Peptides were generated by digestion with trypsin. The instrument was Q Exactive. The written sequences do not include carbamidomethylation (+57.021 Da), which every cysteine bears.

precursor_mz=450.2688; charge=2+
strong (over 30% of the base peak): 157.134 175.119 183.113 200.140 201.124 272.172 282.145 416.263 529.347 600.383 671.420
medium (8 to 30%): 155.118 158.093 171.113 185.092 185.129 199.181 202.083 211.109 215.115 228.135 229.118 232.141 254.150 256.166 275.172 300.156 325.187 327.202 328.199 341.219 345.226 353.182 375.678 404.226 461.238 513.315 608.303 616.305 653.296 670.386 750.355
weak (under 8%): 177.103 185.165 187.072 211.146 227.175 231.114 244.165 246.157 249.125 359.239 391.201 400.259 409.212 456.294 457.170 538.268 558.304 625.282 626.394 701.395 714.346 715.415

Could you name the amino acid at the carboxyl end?
Arginine (R)

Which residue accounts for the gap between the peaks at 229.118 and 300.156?
They sit 71.038 apart, and that matches alanine (A) (residue mass 71.037).

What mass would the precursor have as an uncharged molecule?
Computed: 898.523 Da. Method: (m/z − 1.00728) × 2.

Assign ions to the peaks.
175.12 [y1 +R]; 232.14 [y2 +G]; 345.23 [y3 +I]; 416.26 [y4 +A]; 529.35 [y5 +I]; 600.38 [y6 +A]; 671.42 [y7 +A]; 229.12 [b2 +EV]; 300.16 [b3 +A]; 158.09 [y1-NH3]; 215.12 [y2-NH3]; 328.20 [y3-NH3]; 211.11 [b2-H2O]; 282.15 [b3-H2O]; 353.18 [b4-H2O]; 201.12 [a2]; 157.13 [int(AI-CO)]; 171.11 [int(VA)]; 185.13 [int(AI)]; 256.17 [int(AAI)]; 327.20 [int(AAIA)]

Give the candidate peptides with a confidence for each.
EVAAIAIGR
ID confidence: 0.99

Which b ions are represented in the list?
b2 and b3.

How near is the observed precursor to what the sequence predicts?
Error -0.6 ppm vs. calculated m/z 450.2691.

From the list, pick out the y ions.
y1, y2, y3, y4, y5, y6 and y7.

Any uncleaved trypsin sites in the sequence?
Zero.